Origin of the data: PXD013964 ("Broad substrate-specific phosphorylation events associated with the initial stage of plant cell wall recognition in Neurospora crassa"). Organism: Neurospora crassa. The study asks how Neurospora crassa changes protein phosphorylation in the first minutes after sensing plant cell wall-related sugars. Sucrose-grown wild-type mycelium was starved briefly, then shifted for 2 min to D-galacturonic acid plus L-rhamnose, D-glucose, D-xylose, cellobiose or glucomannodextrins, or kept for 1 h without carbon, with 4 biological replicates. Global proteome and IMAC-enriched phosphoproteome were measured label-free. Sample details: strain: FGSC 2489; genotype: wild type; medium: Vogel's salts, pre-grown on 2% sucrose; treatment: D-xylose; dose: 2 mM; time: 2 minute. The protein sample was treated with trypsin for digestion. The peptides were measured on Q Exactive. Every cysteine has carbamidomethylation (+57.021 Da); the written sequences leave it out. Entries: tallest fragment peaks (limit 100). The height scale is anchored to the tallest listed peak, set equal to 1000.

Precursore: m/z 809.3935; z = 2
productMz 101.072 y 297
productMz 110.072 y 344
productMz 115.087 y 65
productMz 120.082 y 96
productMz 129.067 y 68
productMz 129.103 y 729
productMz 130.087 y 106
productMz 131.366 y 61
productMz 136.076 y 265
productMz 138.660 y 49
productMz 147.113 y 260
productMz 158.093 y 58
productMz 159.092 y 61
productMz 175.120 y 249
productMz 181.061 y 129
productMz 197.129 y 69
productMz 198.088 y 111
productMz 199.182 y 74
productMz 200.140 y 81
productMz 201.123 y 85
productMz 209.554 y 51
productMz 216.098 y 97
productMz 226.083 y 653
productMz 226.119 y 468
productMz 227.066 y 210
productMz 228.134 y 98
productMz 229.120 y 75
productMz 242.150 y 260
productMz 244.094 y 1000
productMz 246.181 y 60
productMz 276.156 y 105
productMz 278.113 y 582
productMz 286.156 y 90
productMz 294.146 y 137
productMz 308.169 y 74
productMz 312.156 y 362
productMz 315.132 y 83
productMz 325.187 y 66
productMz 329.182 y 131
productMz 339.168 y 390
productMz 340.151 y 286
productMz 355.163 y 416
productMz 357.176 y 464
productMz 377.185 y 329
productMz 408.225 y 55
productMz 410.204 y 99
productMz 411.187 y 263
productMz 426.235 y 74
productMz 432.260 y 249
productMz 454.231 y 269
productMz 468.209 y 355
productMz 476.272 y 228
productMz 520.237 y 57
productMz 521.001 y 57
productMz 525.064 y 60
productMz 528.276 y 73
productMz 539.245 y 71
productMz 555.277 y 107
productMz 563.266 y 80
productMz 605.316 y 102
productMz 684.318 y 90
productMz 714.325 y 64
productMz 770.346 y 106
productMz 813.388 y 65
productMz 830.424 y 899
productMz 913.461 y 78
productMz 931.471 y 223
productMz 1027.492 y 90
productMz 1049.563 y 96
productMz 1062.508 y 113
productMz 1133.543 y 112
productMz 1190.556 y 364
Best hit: QDIAGAMTPQEVTEK
Certainty: high, 99%
Modifications: none | Elemental formula: C67H112N18O26S | Calculated monoisotopic mass: 1616.7716 Da | Precursor mass error: +0.5 ppm | Intensity explained: 68% | Bond coverage: 11 of 14 | From protein: ADP-ribosylation factor 6 (NCU07173, Q1K5W4) | Protein positions: 129-143 | Taxon: Neurospora crassa | Observed mass: 1616.772 Da | Order not fixed by the main ion series: Q1-D2, P9-Q10, V12-T13
Labelled peaks:
147.113 → y1
276.156 → y2
476.272 → y4
605.316 → y5
830.424 → y7
931.471 → y8
1062.508 → y9
1133.543 → y10
1190.556 → y11
244.094 → b2
357.176 → b3
129.103 → y1-H2O
130.087 → y1-NH3
813.388 → y7-NH3
913.461 → y8-H2O
226.083 → b2-H2O
227.066 → b2-NH3
339.168 → b3-H2O
340.151 → b3-NH3
410.204 → b4-H2O
411.187 → b4-NH3
468.209 → b5-NH3
539.245 → b6-NH3
770.346 → b8-H2O
101.072 → a1
216.098 → a2
329.182 → a3
129.067 → internal-AG
201.123 → internal-VT
226.119 → internal-PQ
229.120 → internal-DI
242.150 → internal-IAG
355.163 → internal-PQE
454.231 → internal-PQEV
555.277 → internal-PQEVT
684.318 → internal-PQEVTE